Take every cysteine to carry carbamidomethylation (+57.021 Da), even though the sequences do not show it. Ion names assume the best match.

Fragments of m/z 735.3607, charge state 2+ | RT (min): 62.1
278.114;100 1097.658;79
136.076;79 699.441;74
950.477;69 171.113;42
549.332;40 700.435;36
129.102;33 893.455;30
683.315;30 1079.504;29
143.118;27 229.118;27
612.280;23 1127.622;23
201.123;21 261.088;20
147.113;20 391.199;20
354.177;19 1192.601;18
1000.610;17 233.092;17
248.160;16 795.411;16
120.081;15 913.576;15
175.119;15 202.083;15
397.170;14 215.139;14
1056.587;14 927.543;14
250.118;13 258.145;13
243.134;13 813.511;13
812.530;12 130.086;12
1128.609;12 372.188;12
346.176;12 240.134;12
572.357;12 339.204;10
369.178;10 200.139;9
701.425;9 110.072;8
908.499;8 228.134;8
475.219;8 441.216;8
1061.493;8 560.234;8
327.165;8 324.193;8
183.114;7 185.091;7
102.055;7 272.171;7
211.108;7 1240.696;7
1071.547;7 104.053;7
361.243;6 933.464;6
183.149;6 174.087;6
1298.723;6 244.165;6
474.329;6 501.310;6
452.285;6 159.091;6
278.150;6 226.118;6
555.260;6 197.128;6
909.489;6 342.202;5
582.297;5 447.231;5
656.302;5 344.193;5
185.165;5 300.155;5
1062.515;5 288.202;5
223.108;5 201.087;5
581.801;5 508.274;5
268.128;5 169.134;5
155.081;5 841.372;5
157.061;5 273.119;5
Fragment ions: imm E = 102.055; imm M = 104.053; y1-H2O = 129.102; y1-NH3 = 130.086; imm Y = 136.076; y1 = 147.113; a2 = 250.118; b2-NH3 = 261.088; b2 = 278.114; y2 = 278.150; internal LEG = 300.155; internal GPIA = 339.204; b3 = 391.199; y3 = 441.216; y8^2+ = 447.231; y4 = 555.260; b5-NH3 = 560.234; y5 = 612.280; b6-H2O = 656.302; y6 = 683.315; y8 = 893.455; y9 = 950.477; y11 = 1192.601
Interpretation: YNLEGPIAGNYMK (near certain, 99%)
PTMs: none; Error: +3.3 ppm; Share of listed intensity explained: 35%; Cleavages seen: 10 of 12; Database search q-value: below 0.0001; Source protein: Uncharacterized protein (100117546, A0A7M7G2U8); Location: 170-182; Neutral mass: 1468.707 Da; Stretches of unproven order: Y1-N2, P6-I7
Probably co-isolated: VASNPSTLPQLLTK/2 at m/z 734.92, with b2 = 171.113; y2 = 248.160; b3 = 258.145; y3 = 361.243; b4 = 372.188; y4 = 474.329; y6 = 699.441; y8 = 913.576; y9 = 1000.610; y10 = 1097.658; y12 = 1298.723

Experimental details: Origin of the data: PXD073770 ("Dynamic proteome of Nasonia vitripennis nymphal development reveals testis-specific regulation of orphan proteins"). The sample material stems from Nasonia vitripennis. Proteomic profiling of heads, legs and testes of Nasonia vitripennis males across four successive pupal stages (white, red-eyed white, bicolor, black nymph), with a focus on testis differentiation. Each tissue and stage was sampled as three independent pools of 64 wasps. Proteins were proteolysed with trypsin. Acquired on Q Exactive HF.